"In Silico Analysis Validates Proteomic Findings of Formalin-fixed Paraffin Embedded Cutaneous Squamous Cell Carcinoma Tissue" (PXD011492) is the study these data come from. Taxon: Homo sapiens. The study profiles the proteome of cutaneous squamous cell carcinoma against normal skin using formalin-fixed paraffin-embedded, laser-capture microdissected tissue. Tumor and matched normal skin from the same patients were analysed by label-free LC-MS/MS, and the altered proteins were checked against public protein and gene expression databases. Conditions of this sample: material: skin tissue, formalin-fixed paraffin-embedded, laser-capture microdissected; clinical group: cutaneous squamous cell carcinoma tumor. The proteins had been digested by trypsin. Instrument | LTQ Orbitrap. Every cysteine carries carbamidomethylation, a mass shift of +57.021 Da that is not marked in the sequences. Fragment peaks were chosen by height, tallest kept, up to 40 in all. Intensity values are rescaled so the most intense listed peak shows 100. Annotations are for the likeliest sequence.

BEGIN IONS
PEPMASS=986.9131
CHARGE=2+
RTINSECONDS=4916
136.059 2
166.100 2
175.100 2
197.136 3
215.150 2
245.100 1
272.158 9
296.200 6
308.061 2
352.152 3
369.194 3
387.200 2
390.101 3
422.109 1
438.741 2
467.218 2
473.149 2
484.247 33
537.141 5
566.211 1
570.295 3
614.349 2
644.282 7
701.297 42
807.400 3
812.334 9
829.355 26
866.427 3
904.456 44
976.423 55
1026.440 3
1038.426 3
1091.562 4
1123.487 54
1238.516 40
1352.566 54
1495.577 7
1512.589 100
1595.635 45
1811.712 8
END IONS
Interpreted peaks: 387.200 = y_3 +DRP, 484.247 = y_4 +P, 644.282 = y_5 +C, 701.297 = y_6 +G, 829.355 = y_7 +Q, 976.423 = y_8 +F, 1123.487 = y_9 +F, 1238.516 = y_10 +D, 1352.566 = y_11 +N, 1512.589 = y_12 +C, 467.218 = y_4-NH3, 812.334 = y_7-NH3, 422.109 = internal-M[Oxidation]CN, 537.141 = internal-M[Oxidation]CND
Shortlist:
- ITVM[Oxidation]CNDFFQGCPDRP	0.99
Formula: C83H125N23O27S3; Monoisotopic mass: 1971.8277 Da; Protein: Protein S100-A2 (S100A2, P29034); Protein positions: 83-98; Species: Homo sapiens; Neutral mass: 1971.812 Da; Termini: one end was not made by the enzyme; Order taken from the database: I1-M4, D14-P16